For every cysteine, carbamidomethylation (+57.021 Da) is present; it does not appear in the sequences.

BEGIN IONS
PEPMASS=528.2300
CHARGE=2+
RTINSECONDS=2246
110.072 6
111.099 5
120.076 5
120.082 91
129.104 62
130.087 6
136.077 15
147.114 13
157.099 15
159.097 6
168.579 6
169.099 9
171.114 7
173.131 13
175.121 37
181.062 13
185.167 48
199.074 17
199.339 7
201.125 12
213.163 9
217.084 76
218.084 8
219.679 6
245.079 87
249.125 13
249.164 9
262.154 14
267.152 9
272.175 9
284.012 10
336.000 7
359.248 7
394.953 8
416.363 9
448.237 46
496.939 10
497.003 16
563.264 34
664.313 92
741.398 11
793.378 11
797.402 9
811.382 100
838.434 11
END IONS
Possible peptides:
* DEFTN(deam)WSR	confident
Chemical formula: C46H62N12O17 | Explained intensity: 59% | Cleavages seen: 6 of 7 | From protein: Protein mono-ADP-ribosyltransferase PARP15 (PARP15, Q460N3) | Position in protein: 261-268 | Species: Homo sapiens | Neutral mass: 1054.445 Da
Fragment annotation:
y(1)	175.121
y(2)	262.154
y(3)	448.237
y(4)	563.264
y(5)	664.313
y(6)	811.382
b(2)	245.079
y(6)-H2O	793.378
a(2)	217.084
internal FT	249.125
imm F	120.082

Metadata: This one is from Homo sapiens. Fragmentation method: HCD.